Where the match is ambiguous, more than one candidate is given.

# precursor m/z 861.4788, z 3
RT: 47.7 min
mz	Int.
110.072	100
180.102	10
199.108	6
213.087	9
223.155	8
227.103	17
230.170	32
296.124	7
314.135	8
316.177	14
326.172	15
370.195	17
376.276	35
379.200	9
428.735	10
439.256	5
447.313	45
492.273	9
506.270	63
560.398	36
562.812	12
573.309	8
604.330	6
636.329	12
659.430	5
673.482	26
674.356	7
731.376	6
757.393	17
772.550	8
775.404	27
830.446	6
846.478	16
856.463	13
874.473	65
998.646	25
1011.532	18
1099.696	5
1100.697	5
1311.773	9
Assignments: immonium H 110.07; TP internal 199.11; PD internal 213.09; PE internal 227.10; cleaved tag 230.17; PDT-H2O internal 296.12; PDT internal 314.14; PEV internal 326.17; y1 376.28; b4-H2O²⁺ 379.20; b5-H2O²⁺ 428.74; PEVI internal 439.26; y2 447.31; b6²⁺ 506.27; y3 560.40; b7²⁺ 562.81; b2 573.31; b8²⁺ 636.33; y4 673.48; b3 674.36; b4-H2O 757.39; y5 772.55; b4 775.40; a5 846.48; b5-H2O 856.46; b5 874.47; y7 998.65; b6 1011.53; y8 1099.70; y8 isotope 1100.70; y10 1311.77
Ranked matches:
1. (tmt)-DK(succ)TTVHIM(ox)PDTPEVILAK(tmt) [90%]
PTMs: a TMT 6/10/11-plex tag on the N-terminus, succinylation on K2, oxidation on M8 and a TMT 6/10/11-plex tag on K18
Molecular formula: C109[13C]8H194N24[15N]2O36S
Precursor mass error: +2.6 ppm
Intensity explained: 89%
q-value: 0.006
From protein: Nebulin (Neb, A0A571BF58)
Species: Mus musculus
Stretches of unproven order: D1-K2, P9-D10, P12-E13

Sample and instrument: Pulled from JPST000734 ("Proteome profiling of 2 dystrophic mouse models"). The origin of the sample is Mus musculus. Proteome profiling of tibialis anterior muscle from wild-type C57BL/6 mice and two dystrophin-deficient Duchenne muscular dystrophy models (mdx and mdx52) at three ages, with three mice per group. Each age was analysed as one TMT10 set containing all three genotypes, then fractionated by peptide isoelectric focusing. Sample conditions: strain: C57BL/6 background; material: tibialis anterior muscle; health: mixed: healthy and Duchenne muscular dystrophy models; time: 80 weeks of age; multiplexed genotypes: wild type, mdx, mdx52 (3 mice each); fraction: IEF fraction 32. Protein digestion was performed with trypsin. The spectra come from Q Exactive, and fragmentation was by HCD.